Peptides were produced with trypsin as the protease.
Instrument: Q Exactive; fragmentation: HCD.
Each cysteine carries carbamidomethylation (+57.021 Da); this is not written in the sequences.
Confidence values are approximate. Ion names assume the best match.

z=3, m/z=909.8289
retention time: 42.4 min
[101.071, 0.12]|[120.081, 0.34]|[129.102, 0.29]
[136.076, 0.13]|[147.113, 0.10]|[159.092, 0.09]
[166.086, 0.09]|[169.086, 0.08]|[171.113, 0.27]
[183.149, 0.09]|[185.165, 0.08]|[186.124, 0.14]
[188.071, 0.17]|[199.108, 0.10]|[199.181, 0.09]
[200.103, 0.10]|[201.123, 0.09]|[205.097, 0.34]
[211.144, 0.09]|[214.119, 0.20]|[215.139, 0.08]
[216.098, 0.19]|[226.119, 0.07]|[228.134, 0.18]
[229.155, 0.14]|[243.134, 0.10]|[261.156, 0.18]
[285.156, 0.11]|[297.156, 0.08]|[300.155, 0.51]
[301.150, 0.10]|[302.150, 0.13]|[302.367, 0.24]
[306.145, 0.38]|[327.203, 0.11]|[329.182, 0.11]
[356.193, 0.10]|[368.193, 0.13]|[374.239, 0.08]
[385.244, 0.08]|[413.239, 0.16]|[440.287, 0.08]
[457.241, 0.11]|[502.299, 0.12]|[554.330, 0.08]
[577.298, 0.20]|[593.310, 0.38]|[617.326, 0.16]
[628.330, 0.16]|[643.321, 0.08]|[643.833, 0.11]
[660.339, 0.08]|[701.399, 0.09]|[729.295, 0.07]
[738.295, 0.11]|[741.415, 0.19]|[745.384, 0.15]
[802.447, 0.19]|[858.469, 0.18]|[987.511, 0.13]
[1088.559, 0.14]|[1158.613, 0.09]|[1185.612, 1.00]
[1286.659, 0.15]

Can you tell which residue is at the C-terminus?
Lysine (K).

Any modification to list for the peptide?
No.

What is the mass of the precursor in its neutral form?
2726.465 Da, found by subtracting 1.00728 from the m/z and multiplying the difference by 3.

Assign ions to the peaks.
147.11 y1, 261.16 y2, 374.24 y3, 502.30 y4, 617.33 y5, 745.38 y6, 858.47 y7, 987.51 y8, 1088.56 y9, 1185.61 y10, 593.31 y10(2+), 1286.66 y11, 643.83 y11(2+), 171.11 b2, 300.16 b3, 413.24 b4, 628.33 b6, 741.42 b7, 129.10 y1-H2O, 385.24 a4, 183.15 internal-PL-CO, 199.11 internal-TP, 201.12 internal-LS, 211.14 internal-PL, 215.14 internal-EL-CO, 216.10 internal-SQ, 228.13 internal-IN, 243.13 internal-EL, 329.18 internal-LSQ, 356.19 internal-QIN, 101.07 imm. Q, 120.08 imm. F

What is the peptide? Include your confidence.
LGELSQIKPLSQFTPTELQDQINK (confidence 99%)

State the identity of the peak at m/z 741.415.
m/z 741.415 is identified as b7, representing the first 7 residues (LGELSQI), charge 1+.

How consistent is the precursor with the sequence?
Taking 909.8236 as the calculated m/z, the error equals +5.8 ppm.